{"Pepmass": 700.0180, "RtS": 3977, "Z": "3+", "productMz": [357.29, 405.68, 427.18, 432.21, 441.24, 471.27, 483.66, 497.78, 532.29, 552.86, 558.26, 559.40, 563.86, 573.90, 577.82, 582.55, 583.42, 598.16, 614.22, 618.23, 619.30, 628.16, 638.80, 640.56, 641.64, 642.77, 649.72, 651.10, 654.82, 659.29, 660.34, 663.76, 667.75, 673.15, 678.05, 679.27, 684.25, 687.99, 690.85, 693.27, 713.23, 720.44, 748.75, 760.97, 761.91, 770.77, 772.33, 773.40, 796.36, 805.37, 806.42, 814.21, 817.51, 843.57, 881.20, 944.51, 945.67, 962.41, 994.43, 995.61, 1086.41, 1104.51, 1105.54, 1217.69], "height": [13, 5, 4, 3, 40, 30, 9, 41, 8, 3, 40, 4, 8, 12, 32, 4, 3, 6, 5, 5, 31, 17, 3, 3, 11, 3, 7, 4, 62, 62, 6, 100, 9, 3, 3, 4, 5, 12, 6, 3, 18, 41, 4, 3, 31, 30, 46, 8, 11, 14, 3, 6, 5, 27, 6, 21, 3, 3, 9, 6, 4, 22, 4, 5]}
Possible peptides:
  [TMT6plex]-C[Carbamidomethyl]AHDPALC[Carbamidomethyl]TALTSPQAR	99%
Modifications: a TMT 6/10/11-plex tag on the N-terminus, carbamidomethylation on C1 and carbamidomethylation on C8
Elemental formula: C84[13C]4H145N26[15N]O28S2
Calculated mass: 2097.0298 Da
Error: +1.1 ppm
Cleavages seen: 12 of 16
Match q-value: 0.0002
Source protein: E3 ubiquitin-protein ligase (PAPYR_3188, A0ABQ8UN07)
Position in protein: 3982-3998
Organism: Paratrimastix pyriformis
Measured neutral mass: 2097.032 Da
Residues the ladder does not order: C1-H3, P14-A16
What each peak is: y4 at 471.27 | y5 at 558.26 | y6 at 659.29 | y7 at 772.33 | y8 at 843.57 | y9 at 944.51 | y10 at 1104.51 | y10 2+ at 552.86 | y11 at 1217.69 | b3 at 598.16 | b4 at 713.23 | b4 2+ at 357.29 | b5 2+ at 405.68 | b6 2+ at 441.24 | b7 at 994.43 | b7 2+ at 497.78 | b8 2+ at 577.82 | b9 2+ at 628.16 | b10 2+ at 663.76 | b11 2+ at 720.44 | b12 2+ at 770.77 | b16 2+ at 962.41 | b9-H2O 2+ at 619.30 | b10-H2O 2+ at 654.82 | b12-H2O 2+ at 761.91 | b13-H2O 2+ at 805.37 | y5 M+1 at 559.40 | y6 M+1 at 660.34 | y7 M+1 at 773.40 | y9 M+1 at 945.67 | b7 M+1 at 995.61 | y10 M+1 at 1105.54

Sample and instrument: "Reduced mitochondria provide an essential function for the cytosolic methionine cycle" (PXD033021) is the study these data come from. The sample analysed here came from Paratrimastix pyriformis. Conditions of this sample: material: cells; tmt channels: differential centrifugation subcellular fractions (LOPIT). Peptides were produced with trypsin as the protease. Fragment spectra were generated by CID and measured on Orbitrap Fusion. Fragments were measured at unit resolution, so match them within 0.5 m/z.